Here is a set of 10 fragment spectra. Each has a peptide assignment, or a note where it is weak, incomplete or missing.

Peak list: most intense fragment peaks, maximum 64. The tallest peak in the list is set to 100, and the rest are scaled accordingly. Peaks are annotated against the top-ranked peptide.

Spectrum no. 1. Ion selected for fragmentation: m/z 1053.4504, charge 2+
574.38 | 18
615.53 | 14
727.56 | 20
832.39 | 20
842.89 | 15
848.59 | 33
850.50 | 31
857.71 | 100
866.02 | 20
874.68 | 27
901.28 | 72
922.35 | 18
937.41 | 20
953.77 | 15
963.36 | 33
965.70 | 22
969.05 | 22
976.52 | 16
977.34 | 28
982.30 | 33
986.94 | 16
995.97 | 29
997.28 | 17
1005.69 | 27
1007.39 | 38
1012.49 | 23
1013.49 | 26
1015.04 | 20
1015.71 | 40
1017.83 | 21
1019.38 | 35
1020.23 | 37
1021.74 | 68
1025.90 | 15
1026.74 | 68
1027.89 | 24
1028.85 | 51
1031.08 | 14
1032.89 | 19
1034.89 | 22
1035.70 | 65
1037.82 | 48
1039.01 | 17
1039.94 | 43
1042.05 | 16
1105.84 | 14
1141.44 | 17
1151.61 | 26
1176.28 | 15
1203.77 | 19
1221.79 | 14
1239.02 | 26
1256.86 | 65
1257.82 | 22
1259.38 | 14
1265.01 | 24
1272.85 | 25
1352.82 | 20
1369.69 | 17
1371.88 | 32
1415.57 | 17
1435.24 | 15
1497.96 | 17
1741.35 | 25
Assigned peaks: 574.38 [y6], 850.50 [b8 or y8], 857.71 [y17^2], 901.28 [y18^2], 965.70 [y9], 976.52 [b10-H2O], 1256.86 [y12], 1257.82 [y12 iso1], 1369.69 [b13], 1371.88 [y13]
Putative peptide: SW[+31.9898]SPSGTDGSFDIYASDGPK
Estimated confidence: 40%
Lower-ranked matches: something unlisted (confidence 60%)
Observed mass: 2104.886 Da

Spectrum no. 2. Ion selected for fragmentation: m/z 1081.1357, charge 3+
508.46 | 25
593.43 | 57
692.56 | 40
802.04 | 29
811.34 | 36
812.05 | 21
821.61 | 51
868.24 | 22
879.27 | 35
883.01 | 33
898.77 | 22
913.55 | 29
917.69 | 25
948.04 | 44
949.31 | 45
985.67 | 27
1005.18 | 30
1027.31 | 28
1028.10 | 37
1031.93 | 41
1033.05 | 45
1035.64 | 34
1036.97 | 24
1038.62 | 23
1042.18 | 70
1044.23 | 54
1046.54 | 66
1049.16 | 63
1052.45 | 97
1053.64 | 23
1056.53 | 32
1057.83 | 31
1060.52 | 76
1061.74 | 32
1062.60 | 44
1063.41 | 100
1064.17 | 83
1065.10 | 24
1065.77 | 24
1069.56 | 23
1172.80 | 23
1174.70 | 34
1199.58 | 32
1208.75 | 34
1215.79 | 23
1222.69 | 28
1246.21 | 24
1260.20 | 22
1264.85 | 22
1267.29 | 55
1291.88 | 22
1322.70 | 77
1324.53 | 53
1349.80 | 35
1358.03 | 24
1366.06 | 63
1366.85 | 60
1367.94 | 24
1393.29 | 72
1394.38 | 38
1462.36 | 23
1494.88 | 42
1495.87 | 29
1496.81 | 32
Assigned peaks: 508.46 [b5-H2O], 593.43 [y5], 692.56 [y6], 821.61 [y7], 949.31 [y17^2], 1291.88 [y11-NH3], 1322.70 [y24^2], 1494.88 [y13], 1495.87 [y13 iso1]
Putative peptide: EPEVAAGQM[+15.9949]N[+0.9840]GKDETTAEGTEEQEVDDTSR picked at isotope +1
Estimated confidence: 45%
Lower-ranked matches: EPEVAAGQM[+15.9949]NGKDETTAEGTEEQEVDDTSR picked at isotope +2 (confidence 40%); something unlisted (confidence 15%)
Observed mass: 3240.385 Da (M+1 peak)

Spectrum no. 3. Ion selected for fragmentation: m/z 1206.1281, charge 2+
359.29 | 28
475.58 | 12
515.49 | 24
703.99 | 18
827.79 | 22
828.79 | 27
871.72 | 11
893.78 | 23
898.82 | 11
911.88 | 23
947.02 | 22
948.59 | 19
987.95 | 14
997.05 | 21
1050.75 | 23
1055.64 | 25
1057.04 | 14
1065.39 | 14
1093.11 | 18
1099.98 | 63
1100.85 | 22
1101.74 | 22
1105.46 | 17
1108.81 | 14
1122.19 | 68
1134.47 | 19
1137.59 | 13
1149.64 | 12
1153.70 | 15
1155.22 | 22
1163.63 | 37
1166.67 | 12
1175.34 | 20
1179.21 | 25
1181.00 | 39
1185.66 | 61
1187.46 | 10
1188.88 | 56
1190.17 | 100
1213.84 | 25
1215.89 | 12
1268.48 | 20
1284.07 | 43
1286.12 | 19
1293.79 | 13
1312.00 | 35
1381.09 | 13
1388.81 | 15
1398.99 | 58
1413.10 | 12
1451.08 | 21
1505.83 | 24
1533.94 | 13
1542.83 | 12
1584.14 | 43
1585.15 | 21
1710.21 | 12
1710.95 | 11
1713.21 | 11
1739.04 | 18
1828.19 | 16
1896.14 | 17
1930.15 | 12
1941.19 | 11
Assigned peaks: 359.29 [y3], 515.49 [y5], 827.79 [y9], 898.82 [y10], 1099.98 [y12], 1100.85 [y12 iso1], 1181.00 [b10-H2O], 1284.07 [y14], 1293.79 [b11-H2O], 1312.00 [b11], 1381.09 [b12-H2O], 1398.99 [b12], 1413.10 [y15], 1584.14 [b14], 1585.15 [b14 iso1], 1896.14 [b18]
Putative peptide: LYQVEYAMEAISNAGAAIGVLAR picked at isotope +1
Estimated confidence: 35%
Lower-ranked matches: something unlisted (confidence 65%)
Observed mass: 2410.242 Da (M+1 peak)

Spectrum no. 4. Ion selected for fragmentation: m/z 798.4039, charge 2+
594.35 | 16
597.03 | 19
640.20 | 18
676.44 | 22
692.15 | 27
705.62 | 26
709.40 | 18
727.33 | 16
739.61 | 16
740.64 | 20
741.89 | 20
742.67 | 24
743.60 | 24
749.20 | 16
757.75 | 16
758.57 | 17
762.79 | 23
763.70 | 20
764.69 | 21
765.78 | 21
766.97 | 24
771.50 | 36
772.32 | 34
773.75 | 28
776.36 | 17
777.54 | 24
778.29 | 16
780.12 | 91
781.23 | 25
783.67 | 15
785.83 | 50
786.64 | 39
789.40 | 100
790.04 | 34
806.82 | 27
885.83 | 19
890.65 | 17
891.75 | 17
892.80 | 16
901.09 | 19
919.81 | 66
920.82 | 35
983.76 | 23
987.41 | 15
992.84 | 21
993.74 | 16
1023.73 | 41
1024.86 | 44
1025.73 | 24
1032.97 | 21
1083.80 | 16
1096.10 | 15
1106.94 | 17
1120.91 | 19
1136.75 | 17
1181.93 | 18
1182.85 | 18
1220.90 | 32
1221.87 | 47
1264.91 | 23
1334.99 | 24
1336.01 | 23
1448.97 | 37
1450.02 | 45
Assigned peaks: 676.44 [b7], 705.62 [y6], 806.82 [y7], 890.65 [b9], 919.81 [y8], 920.82 [y8 iso1], 1032.97 [y9], 1136.75 [b11], 1264.91 [b12], 1448.97 [b14]
Putative peptide: SGDTDSLLTM[+15.9949]VQAIK picked at isotope +1
Estimated confidence: 99%
Observed mass: 1594.793 Da (M+1 peak)

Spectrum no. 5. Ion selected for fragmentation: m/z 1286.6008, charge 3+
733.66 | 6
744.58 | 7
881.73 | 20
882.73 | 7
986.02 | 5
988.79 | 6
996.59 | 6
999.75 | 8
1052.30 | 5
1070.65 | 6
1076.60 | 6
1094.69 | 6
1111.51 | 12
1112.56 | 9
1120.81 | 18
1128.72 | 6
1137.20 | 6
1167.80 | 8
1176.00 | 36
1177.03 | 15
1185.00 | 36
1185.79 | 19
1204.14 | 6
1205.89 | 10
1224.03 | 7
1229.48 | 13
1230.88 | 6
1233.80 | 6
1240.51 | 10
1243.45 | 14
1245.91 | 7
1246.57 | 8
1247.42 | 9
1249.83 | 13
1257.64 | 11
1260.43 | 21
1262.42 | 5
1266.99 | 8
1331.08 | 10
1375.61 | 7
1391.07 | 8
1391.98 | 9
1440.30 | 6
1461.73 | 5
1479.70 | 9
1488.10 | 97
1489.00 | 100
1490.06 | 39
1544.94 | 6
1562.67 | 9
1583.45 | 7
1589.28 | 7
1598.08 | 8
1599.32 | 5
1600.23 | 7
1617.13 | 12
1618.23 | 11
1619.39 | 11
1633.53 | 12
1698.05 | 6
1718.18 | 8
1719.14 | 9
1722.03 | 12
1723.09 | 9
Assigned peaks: 733.66 [y7], 881.73 [b8], 882.73 [b8 iso1], 1076.60 [y10], 1111.51 [b20-H2O^2], 1176.00 [b21-H2O^2], 1185.00 [b21^2], 1205.89 [y11], 1229.48 [y33^3], 1375.61 [y25^2], 1391.07 [b25^2], 1391.98 [y13], 1488.10 [y27^2], 1489.00 [y14], 1490.06 [y14 iso1], 1544.94 [y28^2], 1562.67 [b28^2], 1598.08 [b29^2], 1633.53 [b30^2], 1698.05 [b31^2], 1719.14 [y16], 1722.03 [y31^2]
Putative peptide: AVDQPEQIPEDKTEAEVEETEPN[+0.9840]AEETLAAETVDK picked at isotope +2
Estimated confidence: 60%
Lower-ranked matches: something unlisted (confidence 40%)
Observed mass: 3856.781 Da (M+2 peak)

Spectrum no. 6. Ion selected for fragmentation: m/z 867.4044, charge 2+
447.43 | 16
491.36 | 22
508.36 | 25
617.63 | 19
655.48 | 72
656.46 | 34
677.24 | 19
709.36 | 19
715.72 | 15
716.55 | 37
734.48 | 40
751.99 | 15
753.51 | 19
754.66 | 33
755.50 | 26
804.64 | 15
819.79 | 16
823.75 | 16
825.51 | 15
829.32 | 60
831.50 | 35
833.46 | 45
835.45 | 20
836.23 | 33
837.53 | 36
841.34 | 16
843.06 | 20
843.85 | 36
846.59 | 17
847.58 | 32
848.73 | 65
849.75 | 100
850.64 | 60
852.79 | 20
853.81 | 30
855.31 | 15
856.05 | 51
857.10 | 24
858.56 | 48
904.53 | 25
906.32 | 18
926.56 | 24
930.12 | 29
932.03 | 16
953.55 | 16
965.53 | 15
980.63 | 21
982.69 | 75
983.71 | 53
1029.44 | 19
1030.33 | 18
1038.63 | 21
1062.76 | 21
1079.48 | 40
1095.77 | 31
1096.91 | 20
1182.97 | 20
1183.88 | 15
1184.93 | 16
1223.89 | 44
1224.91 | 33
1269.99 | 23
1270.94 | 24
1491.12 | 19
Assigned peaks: 447.43 [b4-H2O], 491.36 [y3-NH3], 508.36 [y3], 655.48 [y4], 656.46 [y4 iso1], 734.48 [b7-H2O], 754.66 [y5], 847.58 [b8-H2O], 858.56 [p-H2O^2], 980.63 [b9], 982.69 [y7], 983.71 [y7 iso1], 1095.77 [y8], 1096.91 [y8 iso1]
Putative peptide: ETSFSSLLDVFW[+31.9898]DR
Estimated confidence: 85%
Lower-ranked matches: something unlisted (confidence 15%)
Mass error: -0.1 ppm | Observed mass: 1732.794 Da

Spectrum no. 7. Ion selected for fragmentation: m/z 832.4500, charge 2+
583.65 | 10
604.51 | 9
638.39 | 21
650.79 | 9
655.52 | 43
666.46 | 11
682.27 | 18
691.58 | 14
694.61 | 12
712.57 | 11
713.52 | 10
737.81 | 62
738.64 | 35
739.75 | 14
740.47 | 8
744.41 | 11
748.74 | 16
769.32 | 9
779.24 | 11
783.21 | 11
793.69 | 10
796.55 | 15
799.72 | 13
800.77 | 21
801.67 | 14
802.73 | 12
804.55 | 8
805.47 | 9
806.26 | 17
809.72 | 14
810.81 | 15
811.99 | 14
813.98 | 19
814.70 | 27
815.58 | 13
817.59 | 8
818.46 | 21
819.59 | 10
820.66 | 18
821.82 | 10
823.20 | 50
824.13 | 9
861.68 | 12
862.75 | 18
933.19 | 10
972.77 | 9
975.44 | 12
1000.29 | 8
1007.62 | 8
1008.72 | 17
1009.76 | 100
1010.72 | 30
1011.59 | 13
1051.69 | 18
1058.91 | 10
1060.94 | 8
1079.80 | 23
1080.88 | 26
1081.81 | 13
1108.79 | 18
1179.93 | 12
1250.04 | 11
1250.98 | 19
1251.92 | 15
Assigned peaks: 604.51 [y6], 804.55 [y8]
Putative peptide: LADIGIAM[+15.9949]GLSGTEVAK picked at isotope +2
Estimated confidence: 99%
Observed mass: 1662.885 Da (M+2 peak)

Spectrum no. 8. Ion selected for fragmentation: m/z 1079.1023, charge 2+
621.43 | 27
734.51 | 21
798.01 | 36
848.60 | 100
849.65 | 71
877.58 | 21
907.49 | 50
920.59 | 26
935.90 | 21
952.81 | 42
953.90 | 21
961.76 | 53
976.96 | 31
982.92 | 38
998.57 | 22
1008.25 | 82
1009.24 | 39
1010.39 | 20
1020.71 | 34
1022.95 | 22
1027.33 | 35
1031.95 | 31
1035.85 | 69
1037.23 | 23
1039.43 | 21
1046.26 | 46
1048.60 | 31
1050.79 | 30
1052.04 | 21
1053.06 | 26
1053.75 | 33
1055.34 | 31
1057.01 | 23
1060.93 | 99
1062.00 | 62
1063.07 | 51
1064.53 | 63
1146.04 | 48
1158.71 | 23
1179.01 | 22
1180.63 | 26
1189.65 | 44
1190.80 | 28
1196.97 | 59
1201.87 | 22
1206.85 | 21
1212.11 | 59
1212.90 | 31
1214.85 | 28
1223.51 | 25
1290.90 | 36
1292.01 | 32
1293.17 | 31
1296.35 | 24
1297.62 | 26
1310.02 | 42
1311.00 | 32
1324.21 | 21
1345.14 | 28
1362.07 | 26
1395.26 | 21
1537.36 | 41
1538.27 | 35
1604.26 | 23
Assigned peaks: 621.43 [y4], 734.51 [y5], 848.60 [y6], 849.65 [y6 iso1], 961.76 [y7], 1189.65 [y9], 1190.80 [y9 iso1], 1196.97 [b11], 1290.90 [y10], 1292.01 [y10 iso1], 1310.02 [b12], 1311.00 [b12 iso1]
Putative peptide: TIILLNQATDIINLW[+31.9898]QQK
Estimated confidence: 35%
Lower-ranked matches: something unlisted (confidence 65%)
Observed mass: 2156.190 Da

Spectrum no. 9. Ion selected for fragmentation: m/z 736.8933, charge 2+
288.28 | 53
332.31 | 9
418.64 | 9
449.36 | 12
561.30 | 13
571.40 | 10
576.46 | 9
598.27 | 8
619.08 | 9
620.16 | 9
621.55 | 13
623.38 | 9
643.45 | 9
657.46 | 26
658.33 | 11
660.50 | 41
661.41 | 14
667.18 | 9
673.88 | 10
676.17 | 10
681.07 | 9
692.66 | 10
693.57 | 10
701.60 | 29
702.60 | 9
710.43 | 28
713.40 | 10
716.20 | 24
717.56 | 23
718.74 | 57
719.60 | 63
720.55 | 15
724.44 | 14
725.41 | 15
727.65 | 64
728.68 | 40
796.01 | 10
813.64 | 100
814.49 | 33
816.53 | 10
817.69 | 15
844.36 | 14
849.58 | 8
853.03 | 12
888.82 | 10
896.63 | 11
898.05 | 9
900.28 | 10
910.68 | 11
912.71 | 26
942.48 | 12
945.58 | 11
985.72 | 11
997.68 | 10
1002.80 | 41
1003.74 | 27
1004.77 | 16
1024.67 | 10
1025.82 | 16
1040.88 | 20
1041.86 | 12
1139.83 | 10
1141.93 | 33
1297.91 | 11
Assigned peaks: 332.31 [b2], 561.30 [b4], 643.45 [b5-NH3], 657.46 [y6], 658.33 [y6 iso1], 660.50 [b5], 661.41 [b5 iso1], 717.56 [b6], 727.65 [p-H2O^2], 813.64 [y8], 814.49 [y8 iso1], 816.53 [b7], 912.71 [y9], 945.58 [b8], 1040.88 [y10], 1041.86 [y10 iso1], 1141.93 [y11]
Putative peptide: W[+31.9898]ITQVGVENIGPK
Estimated confidence: 90%
Mass error: +3.4 ppm | Observed mass: 1471.772 Da

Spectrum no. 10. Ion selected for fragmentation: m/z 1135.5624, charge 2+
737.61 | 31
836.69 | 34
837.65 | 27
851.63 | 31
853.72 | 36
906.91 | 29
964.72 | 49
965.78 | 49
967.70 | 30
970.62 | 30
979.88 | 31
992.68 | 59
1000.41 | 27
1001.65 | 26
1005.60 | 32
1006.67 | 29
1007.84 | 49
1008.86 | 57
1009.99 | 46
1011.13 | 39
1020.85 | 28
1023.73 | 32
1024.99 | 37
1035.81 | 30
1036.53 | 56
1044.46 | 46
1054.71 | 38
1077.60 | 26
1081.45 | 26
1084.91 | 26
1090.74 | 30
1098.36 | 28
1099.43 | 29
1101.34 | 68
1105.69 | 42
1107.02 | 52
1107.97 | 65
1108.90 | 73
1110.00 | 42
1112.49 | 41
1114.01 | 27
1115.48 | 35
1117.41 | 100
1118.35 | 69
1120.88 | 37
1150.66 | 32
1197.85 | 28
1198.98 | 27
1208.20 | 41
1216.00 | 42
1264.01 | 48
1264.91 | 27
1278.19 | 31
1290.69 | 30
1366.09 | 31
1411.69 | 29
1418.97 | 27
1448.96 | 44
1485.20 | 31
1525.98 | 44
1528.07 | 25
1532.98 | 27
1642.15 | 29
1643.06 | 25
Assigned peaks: 737.61 [y7], 836.69 [y8], 964.72 [y9], 1035.81 [y10], 1150.66 [y11], 1411.69 [y13], 1525.98 [y14]
Putative peptide: SSNILLDNNFDAQVSDFGLAK picked at isotope +2
Estimated confidence: 65%
Lower-ranked matches: something unlisted (confidence 35%)
Observed mass: 2269.110 Da (M+2 peak)

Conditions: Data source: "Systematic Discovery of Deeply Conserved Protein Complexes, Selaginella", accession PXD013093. Sample organism: Selaginella moellendorffii. The enzyme used for digestion was trypsin. Note that the instrument was Orbitrap Fusion Lumos. Fragments were measured at unit resolution, so match them within 0.5 m/z.